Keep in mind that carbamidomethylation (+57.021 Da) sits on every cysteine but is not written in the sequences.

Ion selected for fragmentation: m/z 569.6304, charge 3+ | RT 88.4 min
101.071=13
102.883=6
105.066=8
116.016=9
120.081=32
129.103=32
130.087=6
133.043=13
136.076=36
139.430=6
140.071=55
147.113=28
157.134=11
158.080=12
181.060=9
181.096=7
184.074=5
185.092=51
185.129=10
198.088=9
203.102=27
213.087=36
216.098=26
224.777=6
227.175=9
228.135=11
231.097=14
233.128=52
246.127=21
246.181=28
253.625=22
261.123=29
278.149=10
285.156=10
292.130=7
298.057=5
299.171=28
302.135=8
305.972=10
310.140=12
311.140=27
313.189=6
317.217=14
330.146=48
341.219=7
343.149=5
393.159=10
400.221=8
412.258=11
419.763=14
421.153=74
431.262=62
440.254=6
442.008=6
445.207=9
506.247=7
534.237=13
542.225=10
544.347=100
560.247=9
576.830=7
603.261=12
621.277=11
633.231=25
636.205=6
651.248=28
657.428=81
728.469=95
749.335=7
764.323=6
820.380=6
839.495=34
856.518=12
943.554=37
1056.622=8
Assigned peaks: 544.35 y5+; 728.47 y7+; 657.43 y6+; 421.15 int PYC; 431.26 y4+; 233.13 int PY-CO; 943.55 y9+; 136.08 imm. Y; 213.09 b2-H2O+; 839.50 y8-NH3+; 129.10 y1-H2O+; 261.12 int PY; 246.18 y2+; 147.11 y1+; 299.17 int INA; 651.25 b5+; 203.10 a2+; 216.10 int SQ; 633.23 b5-H2O+; 231.10 b2+; 317.22 y3+; 101.07 imm. Q; 534.24 int PYCI; 133.04 imm. C(cam); 310.14 b3-H2O+; 856.52 y8+; 228.14 int IN; 157.13 int AL-CO; 412.26 int ALIN; 185.13 int AL; 285.16 int NAV; 198.09 int SQ-H2O; 227.18 int LI; 1056.62 y10+; 400.22 int ISQA; 341.22 int LIN; 764.32 b6+; 130.09 y1-NH3+
Peptide: ETPYCISQALINAVK
Assignment confidence: 99%
Molecular formula: C75H123N19O24S | Calculated monoisotopic mass: 1705.8709 Da | Cleavages seen: 11 of 14 | Source protein: Probable nitronate monooxygenase (CD630_21200, Q185Q7) | Residues: 304-318 | Stretches of unproven order: E1-T2, P3-C5

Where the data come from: Species: Clostridioides difficile 630. Conditions of this sample: strain: 630; material: spores; extract: total spore proteins, urea 8 M. The proteins were cleaved with trypsin. Instrument: Q Exactive HF (fragmentation by HCD).